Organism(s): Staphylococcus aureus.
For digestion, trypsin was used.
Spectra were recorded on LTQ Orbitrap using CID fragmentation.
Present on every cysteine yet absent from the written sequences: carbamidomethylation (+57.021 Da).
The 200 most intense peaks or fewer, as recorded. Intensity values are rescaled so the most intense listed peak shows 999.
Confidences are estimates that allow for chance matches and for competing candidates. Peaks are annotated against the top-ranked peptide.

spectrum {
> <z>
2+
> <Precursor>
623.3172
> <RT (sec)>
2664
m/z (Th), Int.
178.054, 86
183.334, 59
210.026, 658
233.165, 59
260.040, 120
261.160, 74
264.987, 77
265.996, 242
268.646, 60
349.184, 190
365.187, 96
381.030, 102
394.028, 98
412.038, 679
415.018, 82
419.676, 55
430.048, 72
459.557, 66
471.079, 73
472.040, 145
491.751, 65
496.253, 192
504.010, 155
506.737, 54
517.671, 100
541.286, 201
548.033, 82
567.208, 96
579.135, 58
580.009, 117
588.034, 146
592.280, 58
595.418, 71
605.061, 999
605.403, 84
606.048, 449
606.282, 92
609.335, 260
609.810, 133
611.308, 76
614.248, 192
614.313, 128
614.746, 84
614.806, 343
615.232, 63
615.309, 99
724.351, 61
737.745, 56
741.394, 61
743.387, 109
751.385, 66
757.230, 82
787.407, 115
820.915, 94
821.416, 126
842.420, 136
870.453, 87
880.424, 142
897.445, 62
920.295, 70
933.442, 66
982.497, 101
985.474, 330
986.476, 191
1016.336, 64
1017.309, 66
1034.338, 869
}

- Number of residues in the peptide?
  10 residues.

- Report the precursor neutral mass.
  With 1.00728 as the proton mass, (m/z − 1.00728) × 2 = 1244.620 Da.

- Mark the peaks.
  233.165,a_2
261.160,b_2
349.184,y_3
496.253,y_4
609.335,y_5
614.313,prec-H2O++
614.806,prec-NH3++
615.309,prec-NH3++ 13C
870.453,y_7
880.424,b_7-NH3
897.445,b_7
985.474,y_8
986.476,y_8 13C

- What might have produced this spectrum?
  IFDNFLFSSR, 99%

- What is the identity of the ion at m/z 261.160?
  m/z 261.160 represents b_2, namely the first 2 residues (IF), charge 1+.

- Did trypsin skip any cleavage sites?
  None.